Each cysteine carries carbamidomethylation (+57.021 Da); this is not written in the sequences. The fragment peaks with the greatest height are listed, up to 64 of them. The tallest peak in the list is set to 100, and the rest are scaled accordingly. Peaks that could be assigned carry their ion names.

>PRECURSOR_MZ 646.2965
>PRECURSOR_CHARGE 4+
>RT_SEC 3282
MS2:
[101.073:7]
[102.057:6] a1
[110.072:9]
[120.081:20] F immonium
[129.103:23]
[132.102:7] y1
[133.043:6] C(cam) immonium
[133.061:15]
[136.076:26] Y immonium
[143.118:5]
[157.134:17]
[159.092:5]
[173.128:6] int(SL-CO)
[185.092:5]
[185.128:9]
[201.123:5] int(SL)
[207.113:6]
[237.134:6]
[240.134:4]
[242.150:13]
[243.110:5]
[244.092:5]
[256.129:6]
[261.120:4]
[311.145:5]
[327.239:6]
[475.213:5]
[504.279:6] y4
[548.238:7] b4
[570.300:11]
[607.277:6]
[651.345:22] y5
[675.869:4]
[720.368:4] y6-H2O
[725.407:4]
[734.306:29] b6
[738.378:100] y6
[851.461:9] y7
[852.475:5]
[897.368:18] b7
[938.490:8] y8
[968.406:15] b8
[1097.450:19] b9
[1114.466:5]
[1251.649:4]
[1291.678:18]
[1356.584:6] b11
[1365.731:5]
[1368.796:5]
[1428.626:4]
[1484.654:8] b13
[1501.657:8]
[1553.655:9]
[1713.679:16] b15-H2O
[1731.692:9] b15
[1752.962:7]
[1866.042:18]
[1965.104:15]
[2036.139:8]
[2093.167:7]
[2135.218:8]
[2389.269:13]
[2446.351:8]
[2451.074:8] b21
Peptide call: ERFDADYAEKMAGCSLSFRSEL
Confidence: very high
Molecular formula: C110H168N30O38S2
Theoretical neutral mass: 2581.1577 Da
Intensity explained: 52%
Backbone bonds with an ion: 13 of 21
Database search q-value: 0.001
Neutral mass: 2581.157 Da

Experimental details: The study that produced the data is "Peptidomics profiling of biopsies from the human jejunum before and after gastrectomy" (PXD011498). Derived from Homo sapiens. Sample details: material: jejunum biopsy tissue; extract: peptides, guanidine HCl homogenate, acetonitrile precipitation, HLB solid phase extraction, reduced and alkylated. Protease digestion: not performed. Spectra were acquired on Q Exactive.